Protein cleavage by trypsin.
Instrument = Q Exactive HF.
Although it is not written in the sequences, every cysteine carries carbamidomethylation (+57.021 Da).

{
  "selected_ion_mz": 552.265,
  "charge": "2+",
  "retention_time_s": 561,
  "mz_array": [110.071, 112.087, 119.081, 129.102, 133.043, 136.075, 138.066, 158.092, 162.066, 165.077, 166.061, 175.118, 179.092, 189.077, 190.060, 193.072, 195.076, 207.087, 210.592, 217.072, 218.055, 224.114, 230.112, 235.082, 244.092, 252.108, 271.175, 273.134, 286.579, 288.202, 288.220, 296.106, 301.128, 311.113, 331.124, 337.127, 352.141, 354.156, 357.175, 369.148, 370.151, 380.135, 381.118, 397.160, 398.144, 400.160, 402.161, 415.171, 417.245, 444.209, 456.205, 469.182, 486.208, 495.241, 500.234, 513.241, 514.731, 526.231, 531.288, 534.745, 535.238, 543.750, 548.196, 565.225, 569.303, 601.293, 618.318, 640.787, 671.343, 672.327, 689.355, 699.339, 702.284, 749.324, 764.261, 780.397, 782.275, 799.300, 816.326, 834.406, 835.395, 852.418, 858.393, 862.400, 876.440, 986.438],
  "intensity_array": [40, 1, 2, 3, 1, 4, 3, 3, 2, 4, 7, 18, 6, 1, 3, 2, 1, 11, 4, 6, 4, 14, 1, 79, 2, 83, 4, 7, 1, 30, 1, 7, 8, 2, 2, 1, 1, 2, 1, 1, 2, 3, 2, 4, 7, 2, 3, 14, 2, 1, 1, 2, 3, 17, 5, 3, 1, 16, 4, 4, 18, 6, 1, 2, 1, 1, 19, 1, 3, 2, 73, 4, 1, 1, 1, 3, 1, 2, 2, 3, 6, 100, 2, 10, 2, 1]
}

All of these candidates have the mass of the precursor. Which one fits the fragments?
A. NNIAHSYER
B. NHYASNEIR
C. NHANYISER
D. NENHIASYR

Candidate B: NHYASNEIR.

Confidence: high
Identified fragments:
110.071  H immonium
112.087  R-NH3 immonium
136.075  Y immonium
158.092  y1-NH3
175.118  y1
224.114  a2
235.082  b2-NH3
244.092  internal-NE
252.108  b2
271.175  y2-NH3
273.134  internal-HY-CO
288.202  y2
301.128  internal-HY
331.124  internal-SNE
357.175  internal-NEI
397.160  b3-H2O
398.144  b3-NH3
402.161  internal-ASNE
415.171  b3
417.245  y3
444.209  internal-SNEI
456.205  b8-H2O 2+
469.182  b4-NH3
486.208  b4
495.241  y8 2+
531.288  y4
543.750  precursor-NH3 2+
601.293  y5-NH3
618.318  y5
671.343  y6-H2O
672.327  y6-NH3
689.355  y6
799.300  b7-NH3
816.326  b7
834.406  y7-H2O
835.395  y7-NH3
852.418  y7